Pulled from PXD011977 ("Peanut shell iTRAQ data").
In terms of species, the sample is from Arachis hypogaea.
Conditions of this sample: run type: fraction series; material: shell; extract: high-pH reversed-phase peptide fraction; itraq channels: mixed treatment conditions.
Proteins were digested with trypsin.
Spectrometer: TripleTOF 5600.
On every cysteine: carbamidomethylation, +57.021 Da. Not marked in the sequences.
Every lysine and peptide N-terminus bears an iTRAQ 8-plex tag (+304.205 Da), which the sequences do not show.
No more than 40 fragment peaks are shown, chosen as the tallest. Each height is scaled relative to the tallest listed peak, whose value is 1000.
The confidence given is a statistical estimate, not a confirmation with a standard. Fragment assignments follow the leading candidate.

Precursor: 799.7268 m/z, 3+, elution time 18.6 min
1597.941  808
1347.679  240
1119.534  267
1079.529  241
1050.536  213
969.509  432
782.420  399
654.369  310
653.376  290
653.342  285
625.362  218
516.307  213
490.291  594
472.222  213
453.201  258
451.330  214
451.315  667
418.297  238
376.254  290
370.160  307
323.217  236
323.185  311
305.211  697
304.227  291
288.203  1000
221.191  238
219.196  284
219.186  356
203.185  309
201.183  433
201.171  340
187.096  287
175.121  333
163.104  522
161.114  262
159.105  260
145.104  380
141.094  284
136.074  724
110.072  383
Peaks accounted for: [(175.121, "y1+ +R"), (288.203, "y2+ +L"), (516.307, "y4+ +ID"), (323.185, "y5++ +E"), (782.420, "y6+ +H"), (1347.679, "y11+"), (376.254, "b1+ +A"), (490.291, "b2+ +N"), (1050.536, "b7+"), (1079.529, "y9-H2O+"), (1119.534, "b8-H2O+"), (625.362, "a3+"), (110.072, "imm. H"), (136.074, "imm. Y")]
Sequence: ANYPDGQSYEVSHEIDLR
Confidence: 90%
Modifications: only the fixed ones; Molecular formula: C97[13C]7H157N28[15N]O36; Monoisotopic mass: 2396.1551 Da; Precursor error: +1.4 ppm; Matched intensity: 37%; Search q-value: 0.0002; Measured neutral mass: 2396.159 Da; Stretches of unproven order: Y3-Q7, S8-S12, I15-D16